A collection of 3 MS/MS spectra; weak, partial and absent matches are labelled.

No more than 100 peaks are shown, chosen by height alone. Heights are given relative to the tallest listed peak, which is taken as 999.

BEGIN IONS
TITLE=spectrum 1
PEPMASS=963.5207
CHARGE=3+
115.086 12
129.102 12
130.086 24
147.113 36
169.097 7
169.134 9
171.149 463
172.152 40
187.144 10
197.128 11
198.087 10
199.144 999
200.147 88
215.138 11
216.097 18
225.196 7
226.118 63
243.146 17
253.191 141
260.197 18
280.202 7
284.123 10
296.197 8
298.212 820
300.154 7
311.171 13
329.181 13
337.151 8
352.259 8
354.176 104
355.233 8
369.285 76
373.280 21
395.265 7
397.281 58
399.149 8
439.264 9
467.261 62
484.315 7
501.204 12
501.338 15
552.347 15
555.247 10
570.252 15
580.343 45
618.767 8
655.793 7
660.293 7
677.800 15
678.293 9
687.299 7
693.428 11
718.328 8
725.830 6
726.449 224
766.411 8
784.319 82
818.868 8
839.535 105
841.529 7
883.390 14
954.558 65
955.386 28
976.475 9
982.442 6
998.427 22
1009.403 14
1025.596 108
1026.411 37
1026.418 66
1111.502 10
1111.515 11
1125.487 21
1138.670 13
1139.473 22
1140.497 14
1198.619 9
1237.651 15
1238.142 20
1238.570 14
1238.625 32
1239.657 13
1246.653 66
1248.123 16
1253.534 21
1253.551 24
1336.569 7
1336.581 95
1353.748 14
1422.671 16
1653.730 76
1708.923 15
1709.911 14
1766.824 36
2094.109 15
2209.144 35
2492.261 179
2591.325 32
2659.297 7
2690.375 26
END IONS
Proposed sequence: VVVVPADDRNN[Deamidated]GNAINTLADLPQQLIK
Certainty: 60%
Close rivals: VVVVPADDRN[Deamidated]NGNAINTLADLPQQLIK [15%]; VVVVPADDRNNGN[Deamidated]AINTLADLPQQLIK [15%]
Positional isomers that this scan does not fully resolve.
Annotated peaks (first sequence):
y1 147.113
y2 260.197
y3 373.280
y3²⁺ 187.144
y4 501.338
y6 726.449
y7 839.535
y8 954.558
y9 1025.596
y10 1138.670
y12 1353.748
y19 2094.109
y20 2209.144
y23 2492.261
y23²⁺ 1246.653
y24 2591.325
y25 2690.375
b2 199.144
b3 298.212
b4 397.281
b14 1422.671
y1-H2O 129.102
y1-NH3 130.086
y4-NH3 484.315
y23-H2O²⁺ 1237.651
b3-H2O 280.202
b9-H2O²⁺ 467.261
a2 171.149
a4 369.285
internal PA 169.097
internal VP-CO 169.134
internal VP 197.128
internal NT-H2O 198.087
internal TL 215.138
internal NT 216.097
internal PQ 226.118
internal PAD 284.123
internal VVP 296.197
internal LAD 300.154
internal INT-H2O 311.171
internal INT 329.181
internal PQQ 354.176
internal QLI 355.233
internal VVVP 395.265
internal PADD 399.149
internal DDRN 501.204
internal PADDR 555.247
internal PQQLI 580.343
a2 M+1 172.152
b2 M+1 200.147
y23-H2O²⁺ M+1 1238.142

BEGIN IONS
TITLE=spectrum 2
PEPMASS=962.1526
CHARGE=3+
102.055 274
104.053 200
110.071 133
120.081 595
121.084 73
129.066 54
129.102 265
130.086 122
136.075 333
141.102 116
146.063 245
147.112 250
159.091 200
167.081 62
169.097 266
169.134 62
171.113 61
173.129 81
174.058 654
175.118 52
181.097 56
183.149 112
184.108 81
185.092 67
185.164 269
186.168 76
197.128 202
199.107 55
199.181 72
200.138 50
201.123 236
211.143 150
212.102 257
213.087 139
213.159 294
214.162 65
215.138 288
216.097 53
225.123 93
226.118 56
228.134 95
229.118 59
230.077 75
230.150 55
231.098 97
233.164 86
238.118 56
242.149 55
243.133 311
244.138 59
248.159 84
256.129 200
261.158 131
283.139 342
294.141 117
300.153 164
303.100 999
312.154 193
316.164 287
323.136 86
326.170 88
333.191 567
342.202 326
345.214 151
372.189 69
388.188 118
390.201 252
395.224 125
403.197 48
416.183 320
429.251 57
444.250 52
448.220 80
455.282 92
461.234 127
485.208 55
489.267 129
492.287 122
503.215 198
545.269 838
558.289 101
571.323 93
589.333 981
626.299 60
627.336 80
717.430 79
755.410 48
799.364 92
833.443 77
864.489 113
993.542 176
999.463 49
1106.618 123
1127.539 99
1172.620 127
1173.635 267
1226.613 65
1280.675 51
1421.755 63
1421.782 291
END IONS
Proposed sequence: GSEFGAHILSGAVMEPNALTELIPDWK selected as M+2
Certainty: 85%
Annotated peaks:
y1 147.112
y2 333.191
y3 448.220
y4 545.269
b8 799.364
b12 1127.539
b13 1226.613
y1-H2O 129.102
y1-NH3 130.086
y2-NH3 316.164
y3-NH3²⁺ 216.097
internal GAV 228.134
internal PNA 283.139
internal IPD 326.170
immonium E 102.055
immonium M 104.053
immonium H 110.071
immonium F 120.081
immonium W 159.091
immonium F M+1 121.084

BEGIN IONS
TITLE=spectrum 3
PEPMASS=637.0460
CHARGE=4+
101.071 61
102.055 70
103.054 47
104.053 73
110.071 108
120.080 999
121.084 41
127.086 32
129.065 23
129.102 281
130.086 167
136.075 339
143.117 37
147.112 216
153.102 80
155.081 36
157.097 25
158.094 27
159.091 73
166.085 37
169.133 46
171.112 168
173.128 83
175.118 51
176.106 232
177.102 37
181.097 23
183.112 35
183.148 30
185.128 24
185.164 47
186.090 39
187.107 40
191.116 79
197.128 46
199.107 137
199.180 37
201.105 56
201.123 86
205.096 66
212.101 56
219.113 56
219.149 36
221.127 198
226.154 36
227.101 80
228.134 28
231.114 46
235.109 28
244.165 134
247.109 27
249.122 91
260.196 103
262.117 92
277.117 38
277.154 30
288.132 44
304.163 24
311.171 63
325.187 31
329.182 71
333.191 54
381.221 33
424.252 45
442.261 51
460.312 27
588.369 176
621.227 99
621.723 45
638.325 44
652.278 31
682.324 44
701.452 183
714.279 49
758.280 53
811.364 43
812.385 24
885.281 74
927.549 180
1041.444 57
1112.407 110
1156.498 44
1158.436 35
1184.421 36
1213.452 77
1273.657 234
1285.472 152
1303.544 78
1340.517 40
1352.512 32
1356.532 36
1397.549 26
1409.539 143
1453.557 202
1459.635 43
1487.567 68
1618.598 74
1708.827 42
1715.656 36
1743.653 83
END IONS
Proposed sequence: TPMGGFQGDLNEVSM[Oxidation]PELGATVIK, carrying a calcium ion in place of two protons (+37.947 Da) at an undetermined site
Certainty: 30%
Close rivals: TPM[Oxidation]GGFQGDLNEVSMPELGATVIK, carrying a calcium ion in place of two protons (+37.947 Da) at an undetermined site [10%]
Positional isomers that this scan does not fully resolve.
Annotated peaks (first sequence):
y1 147.112
y2 260.196
y4 460.312
y6 588.369
y7 701.452
y9 927.549
b2 199.107
b12 1285.472
b15 1618.598
b16 1715.656
y1-H2O 129.102
y1-NH3 130.086
b2-H2O 181.097
b14-H2O 1453.557
a2 171.112
internal GGF 262.117
internal GATV 329.182
immonium Q 101.071
immonium E 102.055
immonium M 104.053
immonium F 120.080
immonium F M+1 121.084

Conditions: Enzyme used for proteolysis: trypsin. Spectrometer: Q Exactive. Multiply charged fragments may be listed at their singly charged m/z, since the data were charge-deconvoluted.